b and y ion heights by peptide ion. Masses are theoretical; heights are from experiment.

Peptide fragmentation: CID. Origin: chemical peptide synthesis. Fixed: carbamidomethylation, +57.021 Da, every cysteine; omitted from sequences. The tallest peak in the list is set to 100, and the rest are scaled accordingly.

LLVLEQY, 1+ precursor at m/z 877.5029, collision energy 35
1) 310.1397 | 8% y2+
2) 326.2438 | 10% b3+
3) 439.1823 | 15% y3+
4) 552.2664 | 20% y4+
5) 568.3705 | 48% b5+
6) 651.3348 | 27% y5+
7) 696.4291 | 100% b6+
8) 764.4189 | 8% y6+

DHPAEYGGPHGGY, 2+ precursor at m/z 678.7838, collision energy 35
1) 253.0931 | 41% b2+
2) 350.1459 | 2% b3+
3) 421.1830 | 2% b4+
4) 433.1830 | 2% y4+
5) 462.6960 | 1% b9++
6) 530.2358 | 3% y5+
7) 531.2254 | 8% b10++
8) 550.2256 | 8% b5+
9) 552.7409 | 26% y11++
10) 559.7361 | 8% b11++
11) 587.2573 | 5% y6+
12) 588.2469 | 12% b12++
13) 621.2703 | 13% y12++
14) 644.2787 | 9% y7+
15) 713.2889 | 4% b6+
16) 770.3104 | 3% b7+
17) 807.3420 | 11% y8+
18) 827.3318 | 4% b8+
19) 924.3846 | 2% b9+
20) 936.3846 | 7% y9+
21) 1007.4218 | 6% y10+
22) 1061.4435 | 2% b10+
23) 1104.4745 | 100% y11+

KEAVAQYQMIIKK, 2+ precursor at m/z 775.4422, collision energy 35
1) 258.1448 | 10% b2+
2) 275.2078 | 12% y2+
3) 329.1819 | 5% b3+
4) 388.2918 | 16% y3+
5) 428.2504 | 15% b4+
6) 459.7376 | 1% b8++
7) 462.2728 | 2% y7++
8) 499.2875 | 15% b5+
9) 501.3759 | 11% y4+
10) 525.2579 | 3% b9++
11) 561.8206 | 8% y9++
12) 581.7999 | 8% b10++
13) 611.3549 | 7% y10++
14) 627.3461 | 12% b6+
15) 632.4164 | 13% y5+
16) 638.3419 | 5% b11++
17) 646.8734 | 35% y11++
18) 702.3894 | 29% b12++
19) 711.3947 | 100% y12++
20) 760.4750 | 18% y6+
21) 790.4094 | 7% b7+
22) 918.4680 | 14% b8+
23) 923.5383 | 42% y7+
24) 1049.5084 | 19% b9+
25) 1051.5969 | 39% y8+
26) 1122.6340 | 82% y9+
27) 1162.5925 | 56% b10+
28) 1221.7024 | 18% y10+
29) 1275.6765 | 92% b11+
30) 1292.7395 | 28% y11+
31) 1403.7715 | 18% b12+
32) 1421.7821 | 13% y12+

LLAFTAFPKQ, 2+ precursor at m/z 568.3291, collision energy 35
1) 227.1754 | 33% b2+
2) 275.1714 | 8% y2+
3) 298.2125 | 18% b3+
4) 372.2242 | 69% y3+
5) 419.7265 | 2% y7++
6) 445.2809 | 16% b4+
7) 455.2451 | 13% y8++
8) 495.2946 | 2% b9++
9) 511.7871 | 12% y9++
10) 519.2925 | 47% y4+
11) 546.3286 | 35% b5+
12) 590.3297 | 32% y5+
13) 617.3657 | 31% b6+
14) 691.3774 | 48% y6+
15) 764.4341 | 48% b7+
16) 838.4457 | 42% y7+
17) 861.4869 | 5% b8+
18) 909.4828 | 100% y8+
19) 989.5818 | 20% b9+
20) 1022.5670 | 3% y9+

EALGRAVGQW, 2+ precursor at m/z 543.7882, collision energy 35
1) 201.0870 | 7% b2+
2) 205.0972 | 57% y1+
3) 314.1711 | 5% b3+
4) 333.1557 | 10% y2+
5) 387.2063 | 3% y7++
6) 390.1772 | 88% y3+
7) 441.7432 | 100% b9++
8) 443.7483 | 42% y8++
9) 479.2669 | 3% y9++
10) 489.2456 | 23% y4+
11) 527.2936 | 10% b5+
12) 560.2827 | 7% y5+
13) 598.3307 | 12% b6+
14) 697.3992 | 93% b7+
15) 716.3839 | 5% y6+
16) 754.4206 | 12% b8+
17) 773.4053 | 33% y7+
18) 882.4792 | 55% b9+
19) 886.4894 | 12% y8+

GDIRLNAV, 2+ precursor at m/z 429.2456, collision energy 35
1) 173.0557 | 4% b2+
2) 189.1234 | 20% y2+
3) 286.1397 | 5% b3+
4) 286.6794 | 2% y5++
5) 303.1663 | 7% y3+
6) 335.1876 | 6% b6++
7) 343.2214 | 8% y6++
8) 370.7061 | 73% b7++
9) 400.7349 | 11% y7++
10) 416.2504 | 15% y4+
11) 442.2408 | 16% b4+
12) 555.3250 | 19% b5+
13) 572.3515 | 13% y5+
14) 669.3679 | 38% b6+
15) 685.4355 | 9% y6+
16) 740.4050 | 100% b7+